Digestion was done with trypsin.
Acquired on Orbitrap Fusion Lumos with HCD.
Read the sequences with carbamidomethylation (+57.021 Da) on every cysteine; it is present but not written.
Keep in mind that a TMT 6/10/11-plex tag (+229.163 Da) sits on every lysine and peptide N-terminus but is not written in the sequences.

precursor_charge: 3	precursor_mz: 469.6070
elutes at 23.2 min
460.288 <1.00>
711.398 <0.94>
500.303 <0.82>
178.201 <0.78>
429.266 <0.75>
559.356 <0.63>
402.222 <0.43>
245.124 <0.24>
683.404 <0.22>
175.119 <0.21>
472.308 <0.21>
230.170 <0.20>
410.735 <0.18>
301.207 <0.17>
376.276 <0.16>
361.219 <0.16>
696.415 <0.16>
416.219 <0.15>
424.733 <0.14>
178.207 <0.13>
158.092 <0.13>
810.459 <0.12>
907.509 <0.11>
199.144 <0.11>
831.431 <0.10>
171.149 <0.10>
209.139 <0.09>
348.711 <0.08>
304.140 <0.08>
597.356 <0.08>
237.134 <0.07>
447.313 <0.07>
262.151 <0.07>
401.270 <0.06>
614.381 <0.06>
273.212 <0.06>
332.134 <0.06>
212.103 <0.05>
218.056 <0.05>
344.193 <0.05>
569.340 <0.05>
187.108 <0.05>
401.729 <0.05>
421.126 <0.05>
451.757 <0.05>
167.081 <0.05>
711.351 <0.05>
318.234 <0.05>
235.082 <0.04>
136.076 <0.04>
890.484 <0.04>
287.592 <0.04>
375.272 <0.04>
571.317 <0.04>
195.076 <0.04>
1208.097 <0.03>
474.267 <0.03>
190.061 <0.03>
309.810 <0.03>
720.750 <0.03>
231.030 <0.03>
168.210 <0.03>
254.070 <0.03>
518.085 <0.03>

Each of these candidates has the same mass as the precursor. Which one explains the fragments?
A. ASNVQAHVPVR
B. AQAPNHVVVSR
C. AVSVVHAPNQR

Answer B: AQAPNHVVVSR.

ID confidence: 99%
Ions assigned: {"y4": 460.288, "b5": 711.398, "b3": 500.303, "b2": 429.266, "y5": 559.356, "y2-NH3": 245.124, "a5": 683.404, "y1": 175.119, "a3": 472.308, "tag ion": 230.170, "b1": 301.207, "y3": 361.219, "y6": 696.415, "b6-NH3(2+)": 416.219, "b6(2+)": 424.733, "y1-NH3": 158.092, "y7": 810.459, "y8": 907.509, "internal-VV": 199.144, "b6-NH3": 831.431, "internal-VV-CO": 171.149, "internal-HV-CO": 209.139, "y6(2+)": 348.711, "b4": 597.356, "internal-HV": 237.134, "y2": 262.151, "a2": 401.270, "a1": 273.212, "internal-PN": 212.103, "y3-NH3": 344.193, "internal-VS": 187.108, "y8-NH3": 890.484, "b7(2+)": 474.267}